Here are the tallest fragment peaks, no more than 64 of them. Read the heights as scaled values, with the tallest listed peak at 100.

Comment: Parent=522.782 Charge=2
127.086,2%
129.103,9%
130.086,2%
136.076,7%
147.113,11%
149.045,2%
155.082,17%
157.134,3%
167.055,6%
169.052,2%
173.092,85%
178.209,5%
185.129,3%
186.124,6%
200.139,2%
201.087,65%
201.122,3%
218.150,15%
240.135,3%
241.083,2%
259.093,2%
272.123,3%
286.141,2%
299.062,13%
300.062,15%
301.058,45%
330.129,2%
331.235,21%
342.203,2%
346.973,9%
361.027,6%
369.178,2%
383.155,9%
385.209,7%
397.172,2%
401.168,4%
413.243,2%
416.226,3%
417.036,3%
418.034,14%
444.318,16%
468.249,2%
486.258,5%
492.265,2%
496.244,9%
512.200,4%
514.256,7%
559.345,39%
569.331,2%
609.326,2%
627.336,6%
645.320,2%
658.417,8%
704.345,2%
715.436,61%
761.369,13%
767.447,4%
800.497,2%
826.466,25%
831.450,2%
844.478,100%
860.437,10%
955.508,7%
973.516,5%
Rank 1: AEEGVDLLAK
Probability correct: 99%
Other possibilities: none found
Mods: none
Molecular formula: C45H77N11O17
Backbone bonds with an ion: 9 of 9
Measured neutral mass: 1043.549 Da
Fragment ions: 129.10 is y1-18; 130.09 is y1-17; 147.11 is y1; 157.13 is LA-28 internal; 173.09 is a2; 185.13 is LA internal; 200.14 is y2-18; 201.09 is b2; 201.12 is y2-17; 218.15 is y2; 241.08 is EE-18 internal; 259.09 is EE internal; 272.12 is GVD internal; 286.14 is EGV internal; 330.13 is b3; 331.24 is y3; 342.20 is DLL internal; 385.21 is GVDL internal; 401.17 is EGVD internal; 413.24 is DLLA internal; 444.32 is y4; 559.35 is y5; 658.42 is y6; 715.44 is y7; 826.47 is y8-18; 844.48 is y8; 955.51 is y9-18; 973.52 is y9

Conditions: The study covers Spodoptera frugiperda and Trichoplusia ni. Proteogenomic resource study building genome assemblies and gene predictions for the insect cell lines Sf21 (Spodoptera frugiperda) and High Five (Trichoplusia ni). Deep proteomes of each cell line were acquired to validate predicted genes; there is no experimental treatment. Proteolytic enzyme: trypsin. Fragment m/z values are singly charged equivalents where a charge could be assigned, and as recorded otherwise.